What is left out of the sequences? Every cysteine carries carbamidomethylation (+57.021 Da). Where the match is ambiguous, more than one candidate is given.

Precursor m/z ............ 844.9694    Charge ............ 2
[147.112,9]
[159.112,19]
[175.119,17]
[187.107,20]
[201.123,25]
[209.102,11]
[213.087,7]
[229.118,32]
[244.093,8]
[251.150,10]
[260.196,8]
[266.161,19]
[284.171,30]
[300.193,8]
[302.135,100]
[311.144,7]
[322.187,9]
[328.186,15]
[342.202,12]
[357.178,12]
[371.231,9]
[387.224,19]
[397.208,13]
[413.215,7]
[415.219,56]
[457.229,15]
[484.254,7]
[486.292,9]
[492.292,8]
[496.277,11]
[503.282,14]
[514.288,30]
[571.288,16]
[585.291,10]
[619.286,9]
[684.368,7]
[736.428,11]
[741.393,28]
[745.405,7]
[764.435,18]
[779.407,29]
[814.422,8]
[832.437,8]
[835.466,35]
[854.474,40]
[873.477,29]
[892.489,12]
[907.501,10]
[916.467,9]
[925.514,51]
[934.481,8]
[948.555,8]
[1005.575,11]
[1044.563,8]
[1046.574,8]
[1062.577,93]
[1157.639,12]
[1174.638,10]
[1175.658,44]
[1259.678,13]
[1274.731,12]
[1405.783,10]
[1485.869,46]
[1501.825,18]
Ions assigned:
y1+ 147.11
y2+ 284.17
y3+ 413.22
y4+ 484.25
y5+ 571.29
y6+ 684.37
y7+ 741.39
y8+ 854.47
y9+ 925.51
y10+ 1062.58
y11+ 1175.66
y12+ 1274.73
b2+ 187.11
b3+ 302.14
b4+ 415.22
b5+ 514.29
b7+ 764.44
b8+ 835.47
b9+ 948.56
b10+ 1005.58
b10++ 503.28
b14+ 1405.78
y2-H2O+ 266.16
y9-H2O+ 907.50
y10-H2O+ 1044.56
y11-H2O+ 1157.64
b4-H2O+ 397.21
b5-H2O+ 496.28
a2+ 159.11
a4+ 387.22
a5+ 486.29
int LS 201.12
int HA 209.10
int DL 229.12
int IH 251.15
int IHA 322.19
int VDL 328.19
int LGLS 371.23
Proposed sequence: SVDLVIHALGLSAEHK, confident
Chemical formula: C75H125N21O23
Share of listed intensity explained: 72%
Bond coverage: 14 of 15
Precursor neutral mass: 1687.924 Da
Residues whose order the peaks leave open: S1-V2

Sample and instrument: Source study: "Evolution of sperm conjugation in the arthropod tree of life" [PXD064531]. Recorded for this sample: organism: Cuerna striata; material: spermatostyles (pooled from several males); extract: SDS-PAGE gel slice, in-gel tryptic digest; fraction: gel slice 3. The digestion used trypsin. Recorded on Orbitrap Fusion Lumos.